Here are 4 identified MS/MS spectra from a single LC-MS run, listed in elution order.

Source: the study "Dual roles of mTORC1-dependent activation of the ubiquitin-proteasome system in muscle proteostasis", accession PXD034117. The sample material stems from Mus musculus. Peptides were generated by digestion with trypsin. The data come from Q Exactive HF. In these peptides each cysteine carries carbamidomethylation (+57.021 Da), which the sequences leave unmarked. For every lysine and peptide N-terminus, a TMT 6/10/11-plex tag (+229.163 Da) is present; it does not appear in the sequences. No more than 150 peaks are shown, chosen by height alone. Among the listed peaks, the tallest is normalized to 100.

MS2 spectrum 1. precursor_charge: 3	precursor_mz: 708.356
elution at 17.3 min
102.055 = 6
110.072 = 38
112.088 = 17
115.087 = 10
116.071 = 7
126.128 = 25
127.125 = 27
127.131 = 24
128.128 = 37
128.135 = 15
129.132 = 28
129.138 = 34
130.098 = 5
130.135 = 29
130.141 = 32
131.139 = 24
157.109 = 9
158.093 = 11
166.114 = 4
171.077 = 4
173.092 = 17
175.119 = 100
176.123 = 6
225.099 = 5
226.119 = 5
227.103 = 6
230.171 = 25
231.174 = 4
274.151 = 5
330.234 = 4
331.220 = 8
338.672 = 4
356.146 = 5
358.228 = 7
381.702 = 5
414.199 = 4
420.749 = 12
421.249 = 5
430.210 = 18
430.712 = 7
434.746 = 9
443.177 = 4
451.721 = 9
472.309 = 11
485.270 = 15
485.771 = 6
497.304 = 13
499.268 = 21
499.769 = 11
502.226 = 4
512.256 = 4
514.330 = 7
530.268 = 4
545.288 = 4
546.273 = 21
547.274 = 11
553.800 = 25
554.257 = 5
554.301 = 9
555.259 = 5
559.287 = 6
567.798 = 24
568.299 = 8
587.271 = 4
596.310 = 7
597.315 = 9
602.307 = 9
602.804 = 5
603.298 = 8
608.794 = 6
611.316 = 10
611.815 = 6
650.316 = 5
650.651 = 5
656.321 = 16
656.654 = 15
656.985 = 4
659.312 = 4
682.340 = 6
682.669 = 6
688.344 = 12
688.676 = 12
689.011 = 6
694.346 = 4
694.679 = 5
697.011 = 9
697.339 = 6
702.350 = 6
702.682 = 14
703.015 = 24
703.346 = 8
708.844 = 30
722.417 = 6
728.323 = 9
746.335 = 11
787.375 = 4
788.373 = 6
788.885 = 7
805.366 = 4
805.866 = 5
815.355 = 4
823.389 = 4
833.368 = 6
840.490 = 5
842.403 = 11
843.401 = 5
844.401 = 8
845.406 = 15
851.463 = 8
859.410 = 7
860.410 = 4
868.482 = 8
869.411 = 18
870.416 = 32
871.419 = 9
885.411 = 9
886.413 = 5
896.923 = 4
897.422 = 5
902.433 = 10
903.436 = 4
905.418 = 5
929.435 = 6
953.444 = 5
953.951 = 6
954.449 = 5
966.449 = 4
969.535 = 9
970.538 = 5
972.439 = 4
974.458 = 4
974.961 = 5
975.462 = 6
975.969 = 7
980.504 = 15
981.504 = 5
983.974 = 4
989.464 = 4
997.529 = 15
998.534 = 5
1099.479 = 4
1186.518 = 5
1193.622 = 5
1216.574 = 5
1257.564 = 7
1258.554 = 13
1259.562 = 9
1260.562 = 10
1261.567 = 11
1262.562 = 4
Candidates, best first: {"QRPQEEHSPEESERR": "almost certain, 99%"}
Modifications: only the fixed ones
Intensity explained: 58%
Bond coverage: 10 of 14
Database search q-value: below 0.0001
Protein's organism: Mus musculus
Annotation: 175.119: y1; 331.220: y2; 166.114: y2++; 274.151: y4++; 338.672: y5++; 902.433: y7; 451.721: y7++; 989.464: y8; 358.228: b1; 514.330: b2; 868.482: b5; 434.746: b5++; 997.529: b6; 499.268: b6++; 567.798: b7++; 611.316: b8++; 788.885: b11++; 896.923: b13++; 157.109: y1-H2O; 158.093: y1-NH3; 530.268: y4-NH3; 659.312: y5-NH3; 787.375: y6-H2O; 885.411: y7-NH3; 972.439: y8-NH3; 555.259: y9-NH3++; 497.304: b2-NH3; 722.417: b4-NH3; 851.463: b5-NH3; 980.504: b6-NH3; 559.287: b7-NH3++; 602.307: b8-H2O++; 823.389: b12-H2O++; 966.449: b14-NH3++; 330.234: a1; 840.490: a5; 969.535: a6; 702.350: prec-H2O+++; 702.682: prec-NH3+++; 225.099: internal-HS; 226.119: internal-PQ; 227.103: internal-PE; 356.146: internal-PEE; 443.177: internal-SPEE; 502.226: internal-ESER; 728.323: internal-PEESER; 102.055: Imm-E; 110.072: Imm-H; 112.088: Imm-R-NH3; 230.171: cleaved tag; 126.128: reporter; 127.125: reporter; 127.131: reporter; 128.128: reporter; 128.135: reporter; 129.132: reporter; 129.138: reporter; 130.135: reporter; 130.141: reporter; 131.139: reporter; 176.123: y1 isotope; 231.174: cleaved tag isotope; 499.769: b6++ isotope; 568.299: b7++ isotope; 602.804: b8-H2O++ isotope; 611.815: b8++ isotope; 703.015: prec-NH3+++ isotope; 703.346: prec-NH3+++ 2nd isotope; 886.413: y7-NH3 isotope; 897.422: b13++ isotope; 903.436: y7 isotope; 970.538: a6 isotope; 981.504: b6-NH3 isotope; 998.534: b6 isotope

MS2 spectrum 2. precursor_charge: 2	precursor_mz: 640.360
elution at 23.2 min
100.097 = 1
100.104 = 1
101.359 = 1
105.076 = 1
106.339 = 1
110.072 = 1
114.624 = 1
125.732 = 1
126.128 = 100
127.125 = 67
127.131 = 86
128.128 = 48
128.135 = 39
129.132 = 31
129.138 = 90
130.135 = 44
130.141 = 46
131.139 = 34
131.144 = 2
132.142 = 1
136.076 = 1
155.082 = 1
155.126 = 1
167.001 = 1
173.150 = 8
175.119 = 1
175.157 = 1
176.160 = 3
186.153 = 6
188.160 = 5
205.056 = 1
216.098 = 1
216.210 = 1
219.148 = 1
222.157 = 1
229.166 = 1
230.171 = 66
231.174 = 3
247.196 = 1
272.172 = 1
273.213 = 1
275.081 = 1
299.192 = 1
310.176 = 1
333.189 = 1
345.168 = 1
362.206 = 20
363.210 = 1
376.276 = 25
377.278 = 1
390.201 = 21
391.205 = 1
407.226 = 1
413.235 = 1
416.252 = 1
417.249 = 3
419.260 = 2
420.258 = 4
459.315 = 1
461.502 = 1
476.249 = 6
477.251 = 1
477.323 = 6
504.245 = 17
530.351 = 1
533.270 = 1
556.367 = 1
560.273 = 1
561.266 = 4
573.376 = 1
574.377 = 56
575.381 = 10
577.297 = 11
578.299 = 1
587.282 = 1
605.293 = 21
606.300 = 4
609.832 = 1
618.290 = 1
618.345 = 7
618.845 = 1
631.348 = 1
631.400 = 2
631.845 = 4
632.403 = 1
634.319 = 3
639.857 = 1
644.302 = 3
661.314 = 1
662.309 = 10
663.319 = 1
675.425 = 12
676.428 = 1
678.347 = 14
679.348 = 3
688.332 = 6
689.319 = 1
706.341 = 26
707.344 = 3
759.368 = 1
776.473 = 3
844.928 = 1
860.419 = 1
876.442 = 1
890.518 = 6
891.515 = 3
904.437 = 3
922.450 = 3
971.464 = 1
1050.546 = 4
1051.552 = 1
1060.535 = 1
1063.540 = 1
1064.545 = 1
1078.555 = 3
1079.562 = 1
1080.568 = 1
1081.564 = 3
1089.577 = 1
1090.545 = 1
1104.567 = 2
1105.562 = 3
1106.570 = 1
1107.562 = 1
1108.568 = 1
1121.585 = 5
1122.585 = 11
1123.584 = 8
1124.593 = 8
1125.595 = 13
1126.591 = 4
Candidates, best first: {"CNTTPTK": "almost certain, 99%"}
Modifications: only the fixed ones
Intensity explained: 84%
Bond coverage: 6 of 6
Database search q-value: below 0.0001
Protein's organism: Mus musculus
Annotation: 376.276: y1; 477.323: y2; 574.377: y3; 675.425: y4; 776.473: y5; 890.518: y6; 390.201: b1; 504.245: b2; 605.293: b3; 706.341: b4; 904.437: b6; 459.315: y2-H2O; 556.367: y3-H2O; 587.282: b3-H2O; 688.332: b4-H2O; 689.319: b4-NH3; 362.206: a1; 476.249: a2; 577.297: a3; 678.347: a4; 876.442: a6; 631.348: prec-H2O++; 631.845: prec-NH3++; 216.098: internal-NT; 230.171: cleaved tag; 126.128: reporter; 127.125: reporter; 127.131: reporter; 128.128: reporter; 128.135: reporter; 129.132: reporter; 129.138: reporter; 130.135: reporter; 130.141: reporter; 131.139: reporter; 131.144: reporter; 132.142: reporter isotope; 231.174: cleaved tag isotope; 363.210: a1 isotope; 377.278: y1 isotope; 391.205: b1 isotope; 477.251: a2 isotope; 575.381: y3 isotope; 578.299: a3 isotope; 606.300: b3 isotope; 676.428: y4 isotope; 679.348: a4 isotope; 707.344: b4 isotope; 891.515: y6 isotope

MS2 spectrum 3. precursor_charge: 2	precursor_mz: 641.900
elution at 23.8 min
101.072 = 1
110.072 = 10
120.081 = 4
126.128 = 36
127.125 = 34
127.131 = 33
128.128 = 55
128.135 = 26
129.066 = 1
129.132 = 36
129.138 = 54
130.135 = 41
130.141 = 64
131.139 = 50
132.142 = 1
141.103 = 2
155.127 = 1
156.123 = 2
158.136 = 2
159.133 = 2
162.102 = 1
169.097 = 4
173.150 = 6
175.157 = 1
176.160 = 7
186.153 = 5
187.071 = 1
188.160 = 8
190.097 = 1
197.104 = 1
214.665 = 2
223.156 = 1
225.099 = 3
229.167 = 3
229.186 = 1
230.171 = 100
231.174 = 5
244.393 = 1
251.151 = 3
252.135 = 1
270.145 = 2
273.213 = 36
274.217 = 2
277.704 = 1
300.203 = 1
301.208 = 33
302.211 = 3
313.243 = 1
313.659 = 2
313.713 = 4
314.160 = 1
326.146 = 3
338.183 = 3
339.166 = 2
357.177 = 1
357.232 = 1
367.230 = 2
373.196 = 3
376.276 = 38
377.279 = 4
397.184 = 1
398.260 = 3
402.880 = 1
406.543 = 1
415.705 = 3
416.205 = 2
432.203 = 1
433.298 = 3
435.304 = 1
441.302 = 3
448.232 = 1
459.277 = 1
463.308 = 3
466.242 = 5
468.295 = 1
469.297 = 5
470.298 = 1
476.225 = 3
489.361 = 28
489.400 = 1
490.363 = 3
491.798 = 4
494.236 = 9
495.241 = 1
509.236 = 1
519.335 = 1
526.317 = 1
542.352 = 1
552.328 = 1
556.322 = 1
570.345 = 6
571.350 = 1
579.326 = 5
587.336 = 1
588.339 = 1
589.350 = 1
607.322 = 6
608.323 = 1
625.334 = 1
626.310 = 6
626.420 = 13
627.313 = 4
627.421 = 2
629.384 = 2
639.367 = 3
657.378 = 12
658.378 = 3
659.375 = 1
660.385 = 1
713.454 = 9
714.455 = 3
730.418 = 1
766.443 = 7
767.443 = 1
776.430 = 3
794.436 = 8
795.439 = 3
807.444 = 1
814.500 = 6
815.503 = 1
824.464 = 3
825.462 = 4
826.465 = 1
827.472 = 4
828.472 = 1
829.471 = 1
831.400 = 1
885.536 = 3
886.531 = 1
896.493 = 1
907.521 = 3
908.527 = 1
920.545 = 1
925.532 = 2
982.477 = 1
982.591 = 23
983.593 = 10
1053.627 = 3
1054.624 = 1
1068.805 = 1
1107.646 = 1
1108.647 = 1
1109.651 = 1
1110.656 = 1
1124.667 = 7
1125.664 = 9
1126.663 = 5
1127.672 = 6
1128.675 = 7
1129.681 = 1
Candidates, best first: {"APATSHLK": "almost certain, 99%"}
Modifications: only the fixed ones
Intensity explained: 83%
Bond coverage: 7 of 7
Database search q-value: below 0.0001
Protein's organism: Mus musculus
Annotation: 376.276: y1; 489.361: y2; 626.420: y3; 713.454: y4; 357.232: y4++; 814.500: y5; 885.536: y6; 982.591: y7; 491.798: y7++; 301.208: b1; 398.260: b2; 469.297: b3; 570.345: b4; 657.378: b5; 794.436: b6; 907.521: b7; 639.367: b5-H2O; 776.430: b6-H2O; 273.213: a1; 441.302: a3; 542.352: a4; 629.384: a5; 766.443: a6; 141.103: internal-PA-CO; 169.097: internal-PA; 197.104: internal-SH-CO; 223.156: internal-HL-CO; 225.099: internal-SH; 251.151: internal-HL; 252.135: internal-PAT-H2O; 270.145: internal-PAT; 326.146: internal-TSH; 338.183: internal-SHL; 357.177: internal-PATS; 397.184: internal-ATSH; 494.236: internal-PATSH; 607.322: internal-PATSHL; 110.072: Imm-H; 230.171: cleaved tag; 126.128: reporter; 127.125: reporter; 127.131: reporter; 128.128: reporter; 128.135: reporter; 129.132: reporter; 129.138: reporter; 130.135: reporter; 130.141: reporter; 131.139: reporter; 132.142: reporter isotope; 231.174: cleaved tag isotope; 274.217: a1 isotope; 302.211: b1 isotope; 377.279: y1 isotope; 470.298: b3 isotope; 490.363: y2 isotope; 495.241: internal-PATSH isotope; 571.350: b4 isotope; 608.323: internal-PATSHL isotope; 627.421: y3 isotope; 658.378: b5 isotope; 659.375: b5 2nd isotope; 660.385: b5 3rd isotope; 714.455: y4 isotope; 767.443: a6 isotope; 795.439: b6 isotope; 815.503: y5 isotope; 908.527: b7 isotope; 983.593: y7 isotope

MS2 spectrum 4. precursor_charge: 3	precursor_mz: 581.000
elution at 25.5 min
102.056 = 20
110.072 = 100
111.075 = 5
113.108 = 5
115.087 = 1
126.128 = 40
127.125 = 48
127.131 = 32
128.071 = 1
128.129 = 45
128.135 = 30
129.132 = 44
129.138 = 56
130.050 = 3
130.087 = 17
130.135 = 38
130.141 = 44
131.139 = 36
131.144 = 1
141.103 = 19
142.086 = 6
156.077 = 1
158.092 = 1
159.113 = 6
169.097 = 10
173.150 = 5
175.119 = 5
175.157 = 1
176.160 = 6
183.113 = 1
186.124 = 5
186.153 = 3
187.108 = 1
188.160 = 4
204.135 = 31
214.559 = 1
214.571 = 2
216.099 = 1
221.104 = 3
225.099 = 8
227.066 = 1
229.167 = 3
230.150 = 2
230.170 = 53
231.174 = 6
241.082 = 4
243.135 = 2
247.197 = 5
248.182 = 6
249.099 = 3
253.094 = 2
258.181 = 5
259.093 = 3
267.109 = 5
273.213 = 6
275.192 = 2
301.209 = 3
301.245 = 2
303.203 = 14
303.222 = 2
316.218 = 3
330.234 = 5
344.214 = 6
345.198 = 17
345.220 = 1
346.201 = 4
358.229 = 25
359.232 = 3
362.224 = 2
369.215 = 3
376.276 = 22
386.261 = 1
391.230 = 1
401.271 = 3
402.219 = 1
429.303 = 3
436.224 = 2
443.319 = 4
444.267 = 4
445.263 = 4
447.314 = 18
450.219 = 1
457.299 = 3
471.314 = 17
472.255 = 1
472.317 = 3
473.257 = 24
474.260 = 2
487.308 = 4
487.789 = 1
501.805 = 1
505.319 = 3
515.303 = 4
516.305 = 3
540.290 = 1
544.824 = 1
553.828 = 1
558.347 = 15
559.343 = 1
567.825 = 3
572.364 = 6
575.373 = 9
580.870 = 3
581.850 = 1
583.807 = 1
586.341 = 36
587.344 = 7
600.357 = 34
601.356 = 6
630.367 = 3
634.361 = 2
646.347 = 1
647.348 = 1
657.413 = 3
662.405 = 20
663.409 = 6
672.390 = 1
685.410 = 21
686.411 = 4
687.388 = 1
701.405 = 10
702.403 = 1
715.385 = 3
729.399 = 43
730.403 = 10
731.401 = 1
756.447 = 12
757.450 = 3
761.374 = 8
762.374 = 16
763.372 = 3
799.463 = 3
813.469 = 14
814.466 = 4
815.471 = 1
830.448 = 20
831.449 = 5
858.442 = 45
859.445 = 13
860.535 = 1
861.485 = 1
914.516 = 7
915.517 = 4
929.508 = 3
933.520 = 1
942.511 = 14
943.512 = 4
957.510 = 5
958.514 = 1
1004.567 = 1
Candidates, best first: {"DQLVAGEHSQAK": "highly likely, 90%"}
Modifications: only the fixed ones
Intensity explained: 60%
Bond coverage: 11 of 11
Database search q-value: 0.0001
Protein's organism: Mus musculus
Annotation: 376.276: y1; 447.314: y2; 575.373: y3; 662.405: y4; 799.463: y5; 345.198: b1; 473.257: b2; 586.341: b3; 685.410: b4; 756.447: b5; 813.469: b6; 942.511: b7; 540.290: b8++; 583.807: b9++; 429.303: y2-H2O; 391.230: y5-H2O++; 445.263: a2; 558.347: a3; 657.413: a4; 914.516: a7; 102.056: Imm-E; 110.072: Imm-H; 230.170: cleaved tag; 126.128: reporter; 127.125: reporter; 127.131: reporter; 128.129: reporter; 128.135: reporter; 129.132: reporter; 129.138: reporter; 130.135: reporter; 130.141: reporter; 131.139: reporter; 131.144: reporter; 111.075: Imm-H isotope; 231.174: cleaved tag isotope; 346.201: b1 isotope; 474.260: b2 isotope; 587.344: b3 isotope; 663.409: y4 isotope; 686.411: b4 isotope; 757.450: b5 isotope; 814.466: b6 isotope; 815.471: b6 2nd isotope; 915.517: a7 isotope; 943.512: b7 isotope